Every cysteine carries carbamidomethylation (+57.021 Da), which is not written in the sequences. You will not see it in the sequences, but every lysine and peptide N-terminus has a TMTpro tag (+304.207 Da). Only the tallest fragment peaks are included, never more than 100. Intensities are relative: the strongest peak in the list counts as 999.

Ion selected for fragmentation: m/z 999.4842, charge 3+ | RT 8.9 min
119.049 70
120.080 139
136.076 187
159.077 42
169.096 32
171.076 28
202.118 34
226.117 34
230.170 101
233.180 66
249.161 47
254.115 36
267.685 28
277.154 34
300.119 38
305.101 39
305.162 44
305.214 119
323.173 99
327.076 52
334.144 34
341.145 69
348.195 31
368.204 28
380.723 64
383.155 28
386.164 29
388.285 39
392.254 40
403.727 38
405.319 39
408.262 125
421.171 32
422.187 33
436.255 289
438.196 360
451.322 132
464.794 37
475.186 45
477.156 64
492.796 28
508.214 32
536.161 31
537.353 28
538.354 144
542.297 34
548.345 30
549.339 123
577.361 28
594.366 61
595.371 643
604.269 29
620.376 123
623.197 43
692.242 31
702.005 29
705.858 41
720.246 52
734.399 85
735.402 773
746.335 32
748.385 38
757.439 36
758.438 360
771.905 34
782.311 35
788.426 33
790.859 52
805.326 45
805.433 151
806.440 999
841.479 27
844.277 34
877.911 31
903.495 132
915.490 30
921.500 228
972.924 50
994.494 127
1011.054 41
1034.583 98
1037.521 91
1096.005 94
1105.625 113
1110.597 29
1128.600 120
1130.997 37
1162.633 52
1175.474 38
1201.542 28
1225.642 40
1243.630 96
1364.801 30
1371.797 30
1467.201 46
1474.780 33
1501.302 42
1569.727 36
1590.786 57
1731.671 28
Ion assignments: y1 451.322; y2 538.354; y3 595.371; y4 758.438; y5 921.500; y6 1034.583; y7 1105.625; y8 1162.633; y11 1569.727; y17^2 1096.005; b1 436.255; b2 549.339; b3 620.376; b4 735.402; b5 806.440; b6 903.495; b8 1128.600; b9 1243.630; y3-H2O 577.361; b5-H2O 788.426; b8-H2O 1110.597; a1 408.262; int. AP 169.096; int. PQ 226.117; int. LY-CO 249.161; int. LY 277.154; int. DPS 300.119; int. PPQ 323.173; int. PQD 341.145; int. PPQD 438.196; immonium Y 136.076; whole tag 305.214
Putative peptide: MLADAPPQDPSCCSGALYYGSK
Confidence: high
Modifications: only the fixed ones | Theoretical neutral mass: 2995.4375 Da | Precursor error: -2.2 ppm | Explained intensity: 65% | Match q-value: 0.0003 | Order not shown by the fragments: P7-Q8, P10-S11, C12-S14

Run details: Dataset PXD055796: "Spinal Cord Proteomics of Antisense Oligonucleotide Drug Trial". The material is from Homo sapiens. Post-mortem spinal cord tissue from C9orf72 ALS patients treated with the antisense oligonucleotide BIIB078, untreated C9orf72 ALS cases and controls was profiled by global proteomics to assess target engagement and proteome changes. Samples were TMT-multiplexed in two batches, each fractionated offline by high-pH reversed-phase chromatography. Conditions of this sample: run type: fraction series; material: spinal cord tissue; extract: high-pH reversed-phase peptide fraction; fraction: 87. Proteolytic enzyme: trypsin. Fragmentation: HCD; instrument: Orbitrap Astral.